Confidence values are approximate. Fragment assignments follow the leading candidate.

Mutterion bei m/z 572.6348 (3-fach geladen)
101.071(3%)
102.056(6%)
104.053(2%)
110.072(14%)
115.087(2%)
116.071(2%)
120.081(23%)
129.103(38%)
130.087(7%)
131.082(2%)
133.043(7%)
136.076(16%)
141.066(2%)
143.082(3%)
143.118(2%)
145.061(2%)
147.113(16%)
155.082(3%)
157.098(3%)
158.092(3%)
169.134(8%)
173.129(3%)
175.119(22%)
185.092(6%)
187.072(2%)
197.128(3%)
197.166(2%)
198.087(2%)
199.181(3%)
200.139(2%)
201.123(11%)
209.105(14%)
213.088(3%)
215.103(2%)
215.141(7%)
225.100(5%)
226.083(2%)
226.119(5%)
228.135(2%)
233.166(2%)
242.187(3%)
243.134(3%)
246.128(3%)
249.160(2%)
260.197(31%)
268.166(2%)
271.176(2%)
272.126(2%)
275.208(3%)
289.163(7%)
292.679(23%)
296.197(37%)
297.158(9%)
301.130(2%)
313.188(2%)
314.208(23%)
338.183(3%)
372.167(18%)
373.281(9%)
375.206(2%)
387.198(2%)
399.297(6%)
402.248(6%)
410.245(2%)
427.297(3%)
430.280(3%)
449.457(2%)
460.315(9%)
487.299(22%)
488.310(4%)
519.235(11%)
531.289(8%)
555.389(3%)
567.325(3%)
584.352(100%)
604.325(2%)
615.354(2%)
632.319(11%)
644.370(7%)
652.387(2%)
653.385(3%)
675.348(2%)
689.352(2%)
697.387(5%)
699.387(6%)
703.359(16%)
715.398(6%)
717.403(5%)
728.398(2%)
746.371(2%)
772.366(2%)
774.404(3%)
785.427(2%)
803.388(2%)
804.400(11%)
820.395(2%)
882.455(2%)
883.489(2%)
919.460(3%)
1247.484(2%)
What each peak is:
ion	m/z
y1	175.119
y4	430.280
y5	487.299
y6	584.352
y6++	292.679
y7	699.387
b2	209.105
b3	372.167
b4	519.235
b5	632.319
b6	703.359
y1-NH3	158.092
y2-NH3	271.176
y6-NH3	567.325
a5	604.325
internal-AA-CO	115.087
internal-GV-CO	129.103
internal-AA	143.082
internal-SG	145.061
internal-PG	155.082
internal-GV	157.098
internal-DP-CO	185.092
internal-DP	213.088
internal-VD	215.103
internal-PGA	226.119
internal-GVD	272.126
internal-PGAA	297.158
internal-HY	301.130
internal-GAAI	313.188
Imm-H	110.072
Imm-F	120.081
Imm-Y	136.076
Proposed sequence: AHYFLAASGVDPGAAIR (confidence 99%)
Mods: none | Precursor error: +2.0 ppm | Species: Neurospora crassa

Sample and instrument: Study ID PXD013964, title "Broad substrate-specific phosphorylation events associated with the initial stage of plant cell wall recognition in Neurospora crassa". Species of origin: Neurospora crassa. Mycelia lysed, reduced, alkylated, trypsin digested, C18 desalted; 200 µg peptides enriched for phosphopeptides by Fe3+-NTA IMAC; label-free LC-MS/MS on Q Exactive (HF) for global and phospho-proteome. Experimental condition: strain: FGSC 2489; genotype: wild type; medium: Vogel's salts, pre-grown on 2% sucrose; treatment: D-galacturonic acid + L-rhamnose; dose: 1 mM each; time: 2 minute. The proteins were cleaved with trypsin.